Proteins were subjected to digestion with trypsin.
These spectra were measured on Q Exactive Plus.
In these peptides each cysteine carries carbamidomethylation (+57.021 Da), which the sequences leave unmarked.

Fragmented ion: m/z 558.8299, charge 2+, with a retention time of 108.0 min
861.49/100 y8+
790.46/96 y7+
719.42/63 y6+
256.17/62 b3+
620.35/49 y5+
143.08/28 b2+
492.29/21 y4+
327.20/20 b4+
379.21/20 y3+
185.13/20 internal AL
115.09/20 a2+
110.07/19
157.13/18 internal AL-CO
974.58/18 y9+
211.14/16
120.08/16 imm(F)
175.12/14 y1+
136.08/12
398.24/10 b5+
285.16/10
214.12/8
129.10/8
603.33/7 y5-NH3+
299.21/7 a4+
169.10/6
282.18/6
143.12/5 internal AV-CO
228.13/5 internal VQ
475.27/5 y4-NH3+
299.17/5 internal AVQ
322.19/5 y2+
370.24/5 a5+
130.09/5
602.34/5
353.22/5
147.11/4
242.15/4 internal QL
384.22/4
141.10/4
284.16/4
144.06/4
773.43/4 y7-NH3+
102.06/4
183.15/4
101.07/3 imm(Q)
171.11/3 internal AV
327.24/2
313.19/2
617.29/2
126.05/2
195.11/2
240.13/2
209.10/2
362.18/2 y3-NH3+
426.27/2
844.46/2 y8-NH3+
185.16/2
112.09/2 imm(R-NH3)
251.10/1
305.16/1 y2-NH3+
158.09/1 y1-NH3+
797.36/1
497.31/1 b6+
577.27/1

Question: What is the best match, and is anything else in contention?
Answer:
1. AALAAVQLGFR (prob. 0.99)

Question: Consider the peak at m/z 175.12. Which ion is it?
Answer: You are looking at y1+ at m/z 175.12, which corresponds to the last residue (R), charge 1+.

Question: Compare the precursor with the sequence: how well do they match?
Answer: The calculated m/z is 558.8298, so the error is +0.1 ppm.

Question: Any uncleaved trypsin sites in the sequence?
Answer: No missed cleavages.

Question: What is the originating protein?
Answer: AAEL007339-PA (AaeL_AAEL007339, A0A1S4FG59), residues 124 to 134.